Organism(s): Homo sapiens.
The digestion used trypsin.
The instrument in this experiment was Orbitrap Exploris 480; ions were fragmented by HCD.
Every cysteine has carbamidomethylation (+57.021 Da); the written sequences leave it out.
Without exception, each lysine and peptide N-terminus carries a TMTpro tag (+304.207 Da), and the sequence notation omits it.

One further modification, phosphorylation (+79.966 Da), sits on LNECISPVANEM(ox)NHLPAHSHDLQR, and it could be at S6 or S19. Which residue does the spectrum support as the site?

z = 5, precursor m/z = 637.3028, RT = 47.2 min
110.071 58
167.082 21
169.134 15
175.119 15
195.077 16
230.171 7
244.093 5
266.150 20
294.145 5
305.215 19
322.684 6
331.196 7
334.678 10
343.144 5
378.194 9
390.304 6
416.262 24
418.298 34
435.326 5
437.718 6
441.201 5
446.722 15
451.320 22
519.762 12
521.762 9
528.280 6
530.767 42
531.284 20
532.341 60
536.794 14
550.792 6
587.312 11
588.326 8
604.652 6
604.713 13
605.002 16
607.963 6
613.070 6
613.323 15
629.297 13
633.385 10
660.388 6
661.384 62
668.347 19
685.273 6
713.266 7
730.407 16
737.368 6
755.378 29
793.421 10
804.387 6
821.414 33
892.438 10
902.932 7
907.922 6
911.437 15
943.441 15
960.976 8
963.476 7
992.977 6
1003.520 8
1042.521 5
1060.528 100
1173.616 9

Checked against y9^2+ at 530.767, y6 at 755.378 and y9 at 1060.528: S6 fits, no fit for S19. The position is S6, as in LNECIS(ph)PVANEM(ox)NHLPAHSHDLQR.

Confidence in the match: 99%
What each peak is:
- 175.119: y1
- 416.262: y3
- 531.284: y4
- 266.150: y4^2+
- 668.347: y5
- 334.678: y5^2+
- 755.378: y6
- 378.194: y6^2+
- 892.438: y7
- 446.722: y7^2+
- 963.476: y8
- 1060.528: y9
- 530.767: y9^2+
- 1173.616: y10
- 587.312: y10^2+
- 907.922: y15^2+
- 943.441: y16^2+
- 629.297: y16^3+
- 992.977: y17^2+
- 418.298: b1
- 532.341: b2
- 661.384: b3
- 821.414: b4
- 737.368: y6-18
- 437.718: y7-18^2+
- 1042.521: y9-18
- 521.762: y9-18^2+
- 911.437: y16-64^2+
- 960.976: y17-64^2+
- 804.387: b4-17
- 1003.520: b6-98
- 390.304: a1
- 633.385: a3
- 793.421: a4
- 244.093: NE internal
- 110.071: immonium H
- 305.215: intact tag